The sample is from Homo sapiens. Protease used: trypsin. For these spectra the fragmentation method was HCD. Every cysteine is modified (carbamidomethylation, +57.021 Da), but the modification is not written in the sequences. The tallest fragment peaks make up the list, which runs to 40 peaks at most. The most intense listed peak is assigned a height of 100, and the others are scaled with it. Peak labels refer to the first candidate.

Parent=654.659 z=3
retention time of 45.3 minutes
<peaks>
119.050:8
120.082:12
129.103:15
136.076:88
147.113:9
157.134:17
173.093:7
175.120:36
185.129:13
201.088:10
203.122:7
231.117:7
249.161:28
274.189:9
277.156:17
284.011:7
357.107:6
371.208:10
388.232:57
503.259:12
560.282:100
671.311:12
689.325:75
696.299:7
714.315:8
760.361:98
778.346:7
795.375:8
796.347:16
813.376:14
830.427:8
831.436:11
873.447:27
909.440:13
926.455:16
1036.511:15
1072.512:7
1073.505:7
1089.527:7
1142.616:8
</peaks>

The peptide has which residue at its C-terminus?
The residue is arginine (R).

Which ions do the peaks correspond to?
136.076 = Y immonium | 157.134 = int LA-CO | 173.093 = int AE-CO | 175.120 = y1 | 185.129 = int LA | 201.088 = int AE | 249.161 = int LY-CO | 274.189 = y2 | 277.156 = int LY | 371.208 = y3-NH3 | 388.232 = y3 | 503.259 = y4 | 560.282 = y5 | 671.311 = y6-H2O | 689.325 = y6 | 696.299 = b7-H2O | 714.315 = b7 | 760.361 = y7 | 796.347 = b8-NH3 | 813.376 = b8 | 873.447 = y8 | 909.440 = b9-NH3 | 926.455 = b9 | 1036.511 = y9 | 1089.527 = b10

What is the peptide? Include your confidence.
INGDGQEVLYLAEGDNVR
Conf.: 0.99

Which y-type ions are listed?
y1, y2, y3, y4, y5, y6, y7, y8 and y9.

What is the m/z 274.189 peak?
Identity of m/z 274.189: y2 - the last 2 residues (VR), charge 1+.

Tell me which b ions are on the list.
b7, b8, b9 and b10.